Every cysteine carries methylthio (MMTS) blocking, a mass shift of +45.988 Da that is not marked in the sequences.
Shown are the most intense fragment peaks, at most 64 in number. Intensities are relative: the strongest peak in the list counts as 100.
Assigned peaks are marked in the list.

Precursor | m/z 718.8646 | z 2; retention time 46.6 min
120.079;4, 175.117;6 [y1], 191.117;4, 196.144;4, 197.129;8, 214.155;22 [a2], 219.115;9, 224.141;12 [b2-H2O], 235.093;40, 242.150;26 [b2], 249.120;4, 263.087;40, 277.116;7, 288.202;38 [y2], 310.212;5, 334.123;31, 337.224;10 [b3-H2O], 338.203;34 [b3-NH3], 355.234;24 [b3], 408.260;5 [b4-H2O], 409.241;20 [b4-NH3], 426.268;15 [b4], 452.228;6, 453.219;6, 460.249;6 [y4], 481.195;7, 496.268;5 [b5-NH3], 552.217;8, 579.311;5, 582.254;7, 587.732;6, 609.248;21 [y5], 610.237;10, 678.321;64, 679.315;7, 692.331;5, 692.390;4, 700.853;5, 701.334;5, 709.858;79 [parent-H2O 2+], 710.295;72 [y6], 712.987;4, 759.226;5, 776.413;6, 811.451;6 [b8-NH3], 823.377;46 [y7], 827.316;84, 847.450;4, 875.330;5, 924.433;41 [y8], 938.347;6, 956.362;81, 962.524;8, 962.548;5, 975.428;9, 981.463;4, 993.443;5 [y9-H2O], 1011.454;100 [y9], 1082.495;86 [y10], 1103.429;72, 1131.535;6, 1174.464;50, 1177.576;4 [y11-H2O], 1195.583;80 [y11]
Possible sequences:
1) QLLASTLTCGDLR - 99%
Molecular formula: C59H105N17O20S2; Precursor mass error: -1.2 ppm; Matched intensity: 54%; Cleavages seen: 10 of 12; Taxon: Trypanosoma brucei; Observed mass: 1435.715 Da; Order not fixed by the main ion series: Q1-L2, G10-D11

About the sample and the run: The sample was prepared from Trypanosoma brucei. enzyme=trypsin. Spectra were acquired on TripleTOF 5600.